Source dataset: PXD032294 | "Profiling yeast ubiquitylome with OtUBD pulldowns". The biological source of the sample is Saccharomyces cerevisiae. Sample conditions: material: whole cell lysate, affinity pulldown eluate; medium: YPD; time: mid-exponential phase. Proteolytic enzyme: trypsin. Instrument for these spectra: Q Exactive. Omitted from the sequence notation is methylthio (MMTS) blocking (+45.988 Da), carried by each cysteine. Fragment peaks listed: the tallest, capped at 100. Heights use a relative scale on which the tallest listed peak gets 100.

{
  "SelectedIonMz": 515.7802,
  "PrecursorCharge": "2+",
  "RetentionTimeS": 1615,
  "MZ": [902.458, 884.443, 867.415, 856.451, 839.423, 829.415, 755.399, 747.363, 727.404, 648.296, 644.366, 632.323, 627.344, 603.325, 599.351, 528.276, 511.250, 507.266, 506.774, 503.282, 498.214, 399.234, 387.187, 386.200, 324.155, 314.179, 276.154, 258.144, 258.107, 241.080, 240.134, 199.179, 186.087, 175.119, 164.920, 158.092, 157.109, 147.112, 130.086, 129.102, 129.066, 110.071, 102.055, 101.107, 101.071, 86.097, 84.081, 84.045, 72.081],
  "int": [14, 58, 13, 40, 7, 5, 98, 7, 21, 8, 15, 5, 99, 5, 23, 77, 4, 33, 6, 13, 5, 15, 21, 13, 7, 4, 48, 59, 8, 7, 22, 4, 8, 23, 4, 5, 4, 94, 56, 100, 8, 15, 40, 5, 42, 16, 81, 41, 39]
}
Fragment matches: y1 147.112, y2 276.154, y4 503.282, y5 632.323, b3 399.234, b4 528.276, b5 627.344, b5++ 314.179, b6 755.399, b7 884.443, y1-H2O 129.102, y1-NH3 130.086, y2-H2O 258.144, y3-H2O 386.200, y3-NH3 387.187, b4-NH3 511.250, b7-NH3 867.415, a5 599.351, a6 727.404, a7 856.451, p-H2O++ 506.774, p-NH3++ 507.266, QE internal 258.107, immonium V 72.081, immonium E-H2O 84.045, immonium K-NH3 84.081, immonium L/I 86.097, immonium Q 101.071, immonium K 101.107, immonium E 102.055
Candidate peptides:
1. RLEEVQEK | 0.99
PTMs: none; Elemental formula: C43H75N13O16; Precursor mass error: +0.4 ppm; Matched intensity: 87%; Cleavages seen: 5 of 7; Measured neutral mass: 1029.546 Da; Order taken from the database: R1-E3